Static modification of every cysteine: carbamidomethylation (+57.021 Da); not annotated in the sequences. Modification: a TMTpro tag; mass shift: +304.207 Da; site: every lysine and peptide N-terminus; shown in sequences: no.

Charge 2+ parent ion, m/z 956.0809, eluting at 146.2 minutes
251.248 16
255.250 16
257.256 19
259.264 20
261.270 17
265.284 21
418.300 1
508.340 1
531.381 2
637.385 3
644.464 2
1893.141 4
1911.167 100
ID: LLLSSETLIEGK
Assignment confidence: fairly high, 90%
Modifications: only the fixed ones; Chemical formula: C74[13C]14H153N15[15N]4O26; Error: -5.9 ppm; Intensity explained: 49%; Bonds covered: 5 of 11; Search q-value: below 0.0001; Source protein: Adipocyte plasma membrane-associated protein (Apmap, G3H6Z8); Position in protein: 183-194
Assignments:
418.300,b1
508.340,y2
531.381,b2
637.385,y3
644.464,b3
1911.167,precursor

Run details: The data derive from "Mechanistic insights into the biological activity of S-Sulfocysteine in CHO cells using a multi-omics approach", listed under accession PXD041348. Organism: Cricetulus griseus. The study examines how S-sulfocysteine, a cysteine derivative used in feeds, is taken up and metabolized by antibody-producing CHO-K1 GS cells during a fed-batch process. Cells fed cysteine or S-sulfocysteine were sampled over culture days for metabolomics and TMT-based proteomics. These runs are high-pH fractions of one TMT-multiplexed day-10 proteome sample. Sample conditions: run type: fraction series; strain: CHO-K1 GS; material: cells; extract: tryptic peptides, high pH reversed-phase fraction; fraction: fraction 3. Cleavage enzyme: trypsin. Spectra from timsTOF Pro.